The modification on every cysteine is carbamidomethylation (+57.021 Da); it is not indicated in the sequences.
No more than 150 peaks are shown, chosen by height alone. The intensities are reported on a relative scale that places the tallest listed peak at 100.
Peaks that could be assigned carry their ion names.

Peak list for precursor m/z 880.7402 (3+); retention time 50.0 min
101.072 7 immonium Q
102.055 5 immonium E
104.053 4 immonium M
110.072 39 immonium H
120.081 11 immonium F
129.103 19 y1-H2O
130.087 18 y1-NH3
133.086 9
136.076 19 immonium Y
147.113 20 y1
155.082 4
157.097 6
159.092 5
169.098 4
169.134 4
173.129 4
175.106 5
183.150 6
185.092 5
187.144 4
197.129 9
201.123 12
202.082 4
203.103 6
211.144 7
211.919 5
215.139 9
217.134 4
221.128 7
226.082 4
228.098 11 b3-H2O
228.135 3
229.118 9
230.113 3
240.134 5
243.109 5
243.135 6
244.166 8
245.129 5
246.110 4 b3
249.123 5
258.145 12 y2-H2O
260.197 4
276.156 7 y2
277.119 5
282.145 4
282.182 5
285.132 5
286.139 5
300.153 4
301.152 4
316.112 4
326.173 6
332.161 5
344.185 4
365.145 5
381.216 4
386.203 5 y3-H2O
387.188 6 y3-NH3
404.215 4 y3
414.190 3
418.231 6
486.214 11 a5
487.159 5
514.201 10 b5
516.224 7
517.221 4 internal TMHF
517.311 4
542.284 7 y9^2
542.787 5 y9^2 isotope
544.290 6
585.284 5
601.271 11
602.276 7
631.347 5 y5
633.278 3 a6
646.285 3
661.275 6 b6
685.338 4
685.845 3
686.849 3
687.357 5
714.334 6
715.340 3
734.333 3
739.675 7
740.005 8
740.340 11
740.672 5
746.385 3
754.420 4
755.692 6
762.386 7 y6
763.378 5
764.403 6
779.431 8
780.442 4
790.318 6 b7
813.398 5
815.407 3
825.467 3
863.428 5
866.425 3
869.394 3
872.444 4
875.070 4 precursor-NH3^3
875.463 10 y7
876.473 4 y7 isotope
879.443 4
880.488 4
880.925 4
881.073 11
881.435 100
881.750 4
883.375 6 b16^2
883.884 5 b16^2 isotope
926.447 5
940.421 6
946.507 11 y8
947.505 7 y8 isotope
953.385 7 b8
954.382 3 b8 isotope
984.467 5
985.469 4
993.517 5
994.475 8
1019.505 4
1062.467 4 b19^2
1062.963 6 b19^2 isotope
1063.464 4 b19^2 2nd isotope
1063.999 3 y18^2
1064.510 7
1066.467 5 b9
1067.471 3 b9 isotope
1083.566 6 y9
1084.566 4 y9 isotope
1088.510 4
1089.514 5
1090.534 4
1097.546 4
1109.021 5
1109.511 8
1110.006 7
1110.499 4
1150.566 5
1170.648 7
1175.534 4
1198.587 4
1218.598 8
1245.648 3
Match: GSTMHFEYISDSTTHALMNLQEK (0.99)
Formula: C113H174N30O39S2
Precursor mass error: -0.3 ppm
Share of listed intensity explained: 35%
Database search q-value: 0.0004
Taxon: Saccharomyces cerevisiae
Neutral mass: 2639.199 Da
Stretches of unproven order: G1-T3, M4-H5, S10-T14

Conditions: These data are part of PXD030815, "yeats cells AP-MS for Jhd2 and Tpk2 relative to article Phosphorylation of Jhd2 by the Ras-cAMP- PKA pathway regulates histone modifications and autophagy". Sample origin: Saccharomyces cerevisiae. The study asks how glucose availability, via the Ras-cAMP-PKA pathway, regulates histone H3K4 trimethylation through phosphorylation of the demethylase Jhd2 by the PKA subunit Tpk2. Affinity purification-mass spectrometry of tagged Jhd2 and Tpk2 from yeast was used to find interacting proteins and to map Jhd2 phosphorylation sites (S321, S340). Recorded for this sample: material: affinity-purified protein complexes from cell lysate; medium: YPD rich medium; time: grown to OD600 1.0; extract: anti-FLAG or IgG bead affinity purification, on-bead trypsin digest. Peptides were produced with trypsin as the protease. Mass spectrometer Q Exactive HF, fragmentation HCD.